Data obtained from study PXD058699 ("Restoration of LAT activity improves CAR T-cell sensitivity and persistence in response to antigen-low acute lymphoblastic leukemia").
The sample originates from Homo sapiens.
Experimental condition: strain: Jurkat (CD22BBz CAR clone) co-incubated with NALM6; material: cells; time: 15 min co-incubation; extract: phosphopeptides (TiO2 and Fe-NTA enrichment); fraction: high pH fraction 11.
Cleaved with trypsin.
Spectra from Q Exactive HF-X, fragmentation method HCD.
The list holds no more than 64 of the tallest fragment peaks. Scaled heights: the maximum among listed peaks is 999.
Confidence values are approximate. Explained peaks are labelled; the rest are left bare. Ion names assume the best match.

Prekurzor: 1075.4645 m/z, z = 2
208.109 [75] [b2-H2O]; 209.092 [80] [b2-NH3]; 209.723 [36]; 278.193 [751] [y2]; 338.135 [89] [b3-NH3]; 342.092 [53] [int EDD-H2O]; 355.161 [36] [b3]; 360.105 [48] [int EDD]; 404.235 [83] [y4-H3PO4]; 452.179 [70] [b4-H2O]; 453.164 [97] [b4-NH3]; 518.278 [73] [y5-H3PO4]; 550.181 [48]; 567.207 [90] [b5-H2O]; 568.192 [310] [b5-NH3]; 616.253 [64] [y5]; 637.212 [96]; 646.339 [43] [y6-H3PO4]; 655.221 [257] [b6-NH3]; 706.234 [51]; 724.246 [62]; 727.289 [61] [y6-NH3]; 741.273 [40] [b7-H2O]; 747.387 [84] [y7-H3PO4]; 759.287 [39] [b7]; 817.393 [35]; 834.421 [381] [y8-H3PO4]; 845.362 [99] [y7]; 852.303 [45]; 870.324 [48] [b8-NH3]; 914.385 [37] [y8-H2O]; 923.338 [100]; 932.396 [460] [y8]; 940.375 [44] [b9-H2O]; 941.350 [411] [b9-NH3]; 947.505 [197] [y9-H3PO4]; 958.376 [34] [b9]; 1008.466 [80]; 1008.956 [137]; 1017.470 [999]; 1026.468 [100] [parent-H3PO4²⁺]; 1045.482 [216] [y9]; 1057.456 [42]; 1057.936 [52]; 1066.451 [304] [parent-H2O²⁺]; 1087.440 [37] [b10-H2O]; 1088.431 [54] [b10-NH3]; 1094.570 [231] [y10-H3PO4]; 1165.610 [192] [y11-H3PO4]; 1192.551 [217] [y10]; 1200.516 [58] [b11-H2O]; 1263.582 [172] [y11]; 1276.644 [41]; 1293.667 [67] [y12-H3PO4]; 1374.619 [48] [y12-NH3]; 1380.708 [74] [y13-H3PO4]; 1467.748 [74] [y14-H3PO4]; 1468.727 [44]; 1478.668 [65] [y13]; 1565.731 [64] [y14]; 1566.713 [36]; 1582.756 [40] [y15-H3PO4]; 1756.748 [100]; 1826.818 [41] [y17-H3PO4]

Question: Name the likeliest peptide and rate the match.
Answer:
1. QPEDDSSQAFISTQNGS[Phospho]PR[Label:13C(6)]: 99%

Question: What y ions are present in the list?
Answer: y2, y5, y7, y8, y9, y10, y11, y13 and y14.